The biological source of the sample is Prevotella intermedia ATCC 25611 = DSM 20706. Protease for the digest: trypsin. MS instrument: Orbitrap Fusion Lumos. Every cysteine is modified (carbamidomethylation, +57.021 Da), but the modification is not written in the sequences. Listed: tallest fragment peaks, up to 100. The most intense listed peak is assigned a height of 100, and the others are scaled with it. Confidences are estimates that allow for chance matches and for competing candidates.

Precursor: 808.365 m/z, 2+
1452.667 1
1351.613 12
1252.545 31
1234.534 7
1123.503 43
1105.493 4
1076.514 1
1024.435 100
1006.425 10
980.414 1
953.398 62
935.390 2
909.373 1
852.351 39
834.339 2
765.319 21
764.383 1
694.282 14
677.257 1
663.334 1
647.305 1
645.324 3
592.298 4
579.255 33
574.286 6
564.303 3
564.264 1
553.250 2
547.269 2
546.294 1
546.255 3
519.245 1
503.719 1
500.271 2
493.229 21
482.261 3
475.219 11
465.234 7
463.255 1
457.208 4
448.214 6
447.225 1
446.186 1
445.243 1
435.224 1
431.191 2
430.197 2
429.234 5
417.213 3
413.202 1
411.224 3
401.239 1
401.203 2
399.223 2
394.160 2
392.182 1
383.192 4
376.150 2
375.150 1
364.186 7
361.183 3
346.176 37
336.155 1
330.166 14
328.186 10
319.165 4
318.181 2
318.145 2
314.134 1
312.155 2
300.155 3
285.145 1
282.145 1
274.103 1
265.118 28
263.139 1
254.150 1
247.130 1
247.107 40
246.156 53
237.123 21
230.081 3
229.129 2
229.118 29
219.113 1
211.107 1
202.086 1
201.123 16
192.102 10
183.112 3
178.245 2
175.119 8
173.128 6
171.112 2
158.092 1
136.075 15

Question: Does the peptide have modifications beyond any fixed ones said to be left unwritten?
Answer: No, none.

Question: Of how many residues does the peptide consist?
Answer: Length: 15 residues.

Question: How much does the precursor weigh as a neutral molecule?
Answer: It is 1614.715 Da, since (m/z − 1.00728) × 2 gives that value.

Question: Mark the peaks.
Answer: {"y1": 175.119, "y2": 246.156, "y3": 361.183, "y4": 448.214, "y5": 579.255, "y6": 694.282, "y7": 765.319, "y8": 852.351, "y9": 953.398, "y10": 1024.435, "y11": 1123.503, "y12": 1252.545, "y13": 1351.613, "y14": 1452.667, "b2": 265.118, "b3": 364.186, "b4": 493.229, "b5": 592.298, "b6": 663.334, "b7": 764.383, "y1-NH3": 158.092, "y2-NH3": 229.129, "y4-NH3": 431.191, "y6-NH3": 677.257, "y8-H2O": 834.339, "y9-H2O": 935.390, "y10-H2O": 1006.425, "y10-H2O++": 503.719, "y11-H2O": 1105.493, "y11-H2O++": 553.250, "y12-H2O": 1234.534, "b2-H2O": 247.107, "b3-H2O": 346.176, "b4-H2O": 475.219, "b5-H2O": 574.286, "b6-H2O": 645.324, "a2": 237.123, "a4": 465.234, "a5": 564.303, "internal-VA": 171.112, "internal-TV-CO": 173.128, "internal-TV-H2O": 183.112, "internal-TV": 201.123, "internal-VE-H2O": 211.107, "internal-VE": 229.118, "internal-SAD": 274.103, "internal-EVA-H2O": 282.145, "internal-EVA": 300.155, "internal-TVE-H2O": 312.155, "internal-VEV": 328.186, "internal-TVE": 330.166, "internal-TSAD": 375.150, "internal-VEVA": 399.223, "internal-EVAT": 401.203, "internal-TVEV": 429.234, "immonium Y": 136.075}

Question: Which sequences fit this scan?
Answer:
1. YTVEVATSADMSDAR, probability 99%

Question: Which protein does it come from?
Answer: SusE outer membrane protein domain-containing protein (CTI16_01185, A0AAJ3RIB7), residues 75 to 89 (shared; other genes: 1).

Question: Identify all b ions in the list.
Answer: b2, b3, b4, b5, b6 and b7.

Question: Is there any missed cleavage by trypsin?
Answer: None present.